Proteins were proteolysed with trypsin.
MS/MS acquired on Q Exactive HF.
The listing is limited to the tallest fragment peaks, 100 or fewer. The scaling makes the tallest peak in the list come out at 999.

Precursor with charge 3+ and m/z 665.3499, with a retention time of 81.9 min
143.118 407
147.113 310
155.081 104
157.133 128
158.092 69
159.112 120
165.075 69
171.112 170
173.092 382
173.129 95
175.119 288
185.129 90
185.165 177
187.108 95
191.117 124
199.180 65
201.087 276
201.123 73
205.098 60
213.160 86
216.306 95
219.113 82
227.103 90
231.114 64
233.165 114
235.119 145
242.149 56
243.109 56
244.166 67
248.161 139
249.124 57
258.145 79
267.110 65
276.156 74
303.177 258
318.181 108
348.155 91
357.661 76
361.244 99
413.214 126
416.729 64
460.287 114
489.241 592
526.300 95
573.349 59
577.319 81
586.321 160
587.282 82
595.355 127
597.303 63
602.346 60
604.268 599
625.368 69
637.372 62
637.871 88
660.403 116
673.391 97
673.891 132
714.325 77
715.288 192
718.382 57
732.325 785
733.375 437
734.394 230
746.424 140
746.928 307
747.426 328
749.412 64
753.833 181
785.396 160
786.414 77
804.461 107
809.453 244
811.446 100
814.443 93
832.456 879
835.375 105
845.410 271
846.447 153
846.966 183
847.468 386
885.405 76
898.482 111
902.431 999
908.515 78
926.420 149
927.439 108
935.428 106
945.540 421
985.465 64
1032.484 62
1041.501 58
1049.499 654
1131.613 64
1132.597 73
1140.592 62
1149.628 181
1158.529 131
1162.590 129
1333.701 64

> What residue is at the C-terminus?
That is arginine (R).

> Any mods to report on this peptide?
Nope.

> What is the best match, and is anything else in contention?
  KVEGTAFVIFGIQDGEQR (secure)

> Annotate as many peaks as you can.
143.118 (int(GI-CO)), 155.081 (int(TA-H2O)), 158.092 (y1-NH3), 171.112 (int(GI)), 173.092 (int(TA)), 175.119 (y1), 185.165 (int(VI-CO)), 191.117 (int(AF-CO)), 205.098 (int(FG)), 213.160 (int(VI)), 219.113 (int(AF)), 242.149 (int(IQ)), 258.145 (b5++), 303.177 (y2), 318.181 (int(AFV)), 357.661 (y6-H2O++), 416.729 (b8++), 489.241 (y4), 586.321 (b6), 604.268 (y5), 732.325 (y6), 804.461 (a8), 814.443 (b8-H2O), 832.456 (b8), 845.410 (y7), 885.405 (y8-NH3), 902.431 (y8), 945.540 (b9), 1049.499 (y9), 1131.613 (b11-H2O), 1132.597 (b11-NH3), 1149.628 (b11), 1162.590 (y10)

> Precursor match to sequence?
Error +0.5 ppm vs. calculated m/z 665.3496.

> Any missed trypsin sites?
1, C-terminal to K1.

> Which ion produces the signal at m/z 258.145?
Peak m/z 258.145 -> b5++: the first 5 residues (KVEGT), charge 2+.